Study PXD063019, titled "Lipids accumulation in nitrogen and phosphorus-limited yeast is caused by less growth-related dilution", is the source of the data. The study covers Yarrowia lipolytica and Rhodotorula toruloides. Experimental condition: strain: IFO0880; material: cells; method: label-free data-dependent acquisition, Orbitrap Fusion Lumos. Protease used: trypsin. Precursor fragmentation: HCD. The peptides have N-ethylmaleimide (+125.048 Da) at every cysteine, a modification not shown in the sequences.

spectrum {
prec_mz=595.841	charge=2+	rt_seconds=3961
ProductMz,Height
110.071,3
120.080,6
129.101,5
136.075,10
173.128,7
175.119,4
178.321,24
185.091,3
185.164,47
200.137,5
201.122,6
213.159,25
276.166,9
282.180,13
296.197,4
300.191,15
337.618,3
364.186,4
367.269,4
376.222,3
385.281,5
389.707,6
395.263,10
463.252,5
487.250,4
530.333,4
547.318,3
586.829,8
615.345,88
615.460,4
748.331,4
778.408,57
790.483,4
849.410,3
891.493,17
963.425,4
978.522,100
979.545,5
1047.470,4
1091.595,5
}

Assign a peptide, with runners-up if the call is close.
VLSLYPIETR
Conf.: 99%
Also possible: n/a

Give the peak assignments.
y8 (978.522), y5 (615.345), y6 (778.408), a2 (185.164), b2 (213.159), y7 (891.493), b3 (300.191), b3-H2O (282.180), b4-H2O (395.263), imm(Y) (136.075), y2 (276.166), int. LS-CO (173.128), y6 2+ (389.707), int. LS (201.122), int. SLY (364.186), y1 (175.119)

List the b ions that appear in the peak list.
b2 and b3.

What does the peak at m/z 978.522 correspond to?
Peak m/z 978.522 -> y8: the last 8 residues (SLYPIETR), charge 1+.

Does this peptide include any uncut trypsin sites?
Zero missed sites.

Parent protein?
THO complex subunit 2 (FGENESH: predicted gene_6.356, A0A0K3CF41, Rhodotorula toruloides), residues 682 to 691; it is shared, with other genes numbering 2.